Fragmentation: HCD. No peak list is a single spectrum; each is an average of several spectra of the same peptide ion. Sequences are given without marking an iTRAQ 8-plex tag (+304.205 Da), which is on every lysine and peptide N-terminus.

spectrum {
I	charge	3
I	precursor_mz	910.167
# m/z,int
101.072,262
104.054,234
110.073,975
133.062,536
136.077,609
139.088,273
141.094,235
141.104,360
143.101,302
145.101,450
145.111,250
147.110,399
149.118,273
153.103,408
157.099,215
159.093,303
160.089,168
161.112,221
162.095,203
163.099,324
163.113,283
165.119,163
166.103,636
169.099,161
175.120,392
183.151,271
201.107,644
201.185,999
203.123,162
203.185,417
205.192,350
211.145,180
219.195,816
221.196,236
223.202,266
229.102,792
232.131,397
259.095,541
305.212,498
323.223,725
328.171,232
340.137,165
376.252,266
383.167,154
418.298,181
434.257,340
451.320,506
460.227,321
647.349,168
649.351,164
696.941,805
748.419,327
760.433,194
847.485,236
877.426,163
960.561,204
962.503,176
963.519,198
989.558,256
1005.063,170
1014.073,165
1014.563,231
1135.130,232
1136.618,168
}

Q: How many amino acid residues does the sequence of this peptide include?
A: 19 residues.

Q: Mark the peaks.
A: 696.941 b7^2; 133.062 y1; 305.212 intact tag; 232.131 y2; 434.257 b1; 748.419 b4; 460.227 y4; 847.485 b5; 104.054 imm(M); 1014.563 b13^2 iso1; 960.561 b6; 1005.063 b13-H2O^2; 1014.073 b13^2; 649.351 b3

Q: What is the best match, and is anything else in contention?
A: ETNVVLKPGMTFTIEPMVN
Est. probability: 99%